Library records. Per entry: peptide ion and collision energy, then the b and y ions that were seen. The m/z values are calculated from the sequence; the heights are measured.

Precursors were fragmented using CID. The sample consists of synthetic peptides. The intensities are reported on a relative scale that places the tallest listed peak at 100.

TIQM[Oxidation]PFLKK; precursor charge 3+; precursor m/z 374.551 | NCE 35
147.113 5 y1
215.139 15 b2
343.198 6 b3
388.292 1 y3
390.228 5 y6 2+
454.257 100 y7 2+
488.270 4 b8 2+
510.799 7 y8 2+
632.413 1 y5

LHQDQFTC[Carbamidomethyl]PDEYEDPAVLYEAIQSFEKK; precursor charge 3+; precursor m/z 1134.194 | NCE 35
379.209 3 b3
385.185 1 b6 2+
404.250 2 y3
435.709 2 b7 2+
440.250 2 y7 2+
494.236 5 b4
551.319 5 y4
622.294 20 b5
638.351 14 y5
678.364 12 y11 2+
686.285 5 b11 2+
727.898 2 y12 2+
763.417 4 y13 2+
766.409 14 y6
767.817 4 b12 2+
769.363 17 b6
811.943 86 y14 2+
869.457 14 y15 2+
870.410 22 b7
879.493 28 y7
889.852 7 b14 2+
933.978 10 y16 2+
938.378 6 b15 2+
950.531 24 y8
973.897 3 b16 2+
1015.509 29 y17 2+
1023.431 20 b17 2+
1030.441 46 b8
1079.573 41 y9
1080.031 44 y18 2+
1161.505 8 b19 2+
1186.071 100 y20 2+
1226.026 9 b20 2+
1242.636 62 y10
1261.544 6 b21 2+
1266.086 35 y21 2+
1316.610 47 y22 2+
1318.087 22 b22 2+
1355.721 56 y11
1371.563 13 b11
1382.116 9 b23 2+
1390.144 10 y23 2+
1425.632 11 b24 2+
1454.173 9 y24 2+
1454.789 27 y12
1499.166 5 b25 2+
1511.687 34 y25 2+
1525.826 3 y13
1534.627 8 b12
1563.687 5 b26 2+
1575.716 49 y26 2+
1622.879 40 y14
1644.245 5 y27 2+
1663.669 12 b13
1737.906 8 y15
1778.696 36 b14
1866.948 3 y16

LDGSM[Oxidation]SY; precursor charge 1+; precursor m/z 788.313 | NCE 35
269.113 4 y2
286.140 5 b3
373.172 5 b4
416.149 56 y3
503.181 20 y4
520.207 100 b5
560.202 58 y5
607.239 87 b6
675.229 22 y6

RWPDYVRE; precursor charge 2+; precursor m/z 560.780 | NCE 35
283.650 5 y4 2+
304.162 3 y2
341.164 1 y5 2+
343.188 10 b2
389.690 1 y6 2+
403.230 3 y3
409.203 1 b6 2+
440.240 2 b3
482.730 14 y7 2+
487.254 51 b7 2+
555.267 100 b4
566.293 91 y4
681.320 5 y5
718.331 18 b5
778.373 30 y6
817.399 23 b6
964.452 30 y7

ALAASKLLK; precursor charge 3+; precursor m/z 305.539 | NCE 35
185.128 11 b2
330.226 3 y6 2+
365.745 100 y7 2+
422.287 9 y8 2+

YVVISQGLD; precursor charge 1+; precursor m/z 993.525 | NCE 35
362.207 5 b3
432.209 9 y4
475.292 8 b4
519.241 29 y5
562.324 7 b5
632.325 22 y6
690.382 27 b6
731.393 19 y7
747.404 38 b7
860.488 100 b8

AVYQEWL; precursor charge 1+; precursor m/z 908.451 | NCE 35
334.176 2 b3
447.224 1 y3
462.235 4 b4
575.282 6 y4
591.277 37 b5
738.346 13 y5
777.357 100 b6

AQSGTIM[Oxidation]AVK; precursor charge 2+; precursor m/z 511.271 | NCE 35
147.113 1 y1
200.103 32 b2
246.181 2 y2
287.135 7 b3
317.218 3 y3
445.204 2 b5
464.254 4 y4
475.752 5 y9 2+
558.288 2 b6
577.338 4 y5
678.385 4 y6
705.324 2 b7
735.407 20 y7
776.361 2 b8
822.439 100 y8
875.429 11 b9

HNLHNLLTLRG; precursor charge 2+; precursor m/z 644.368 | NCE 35
232.140 4 y2
252.109 32 b2
308.651 2 b5 2+
345.224 5 y3
365.193 16 b3
393.745 1 y7 2+
421.735 4 b7 2+
446.272 25 y4
462.275 31 y8 2+
472.259 6 b8 2+
502.252 15 b4
518.817 6 y9 2+
528.801 5 b9 2+
559.356 35 y5
575.838 100 y10 2+
606.852 21 b10 2+
616.295 30 b5
672.440 25 y6
729.379 12 b6
786.483 58 y7
842.463 16 b7
923.542 89 y8
943.511 4 b8
1036.626 83 y9
1056.595 3 b9
1150.669 18 y10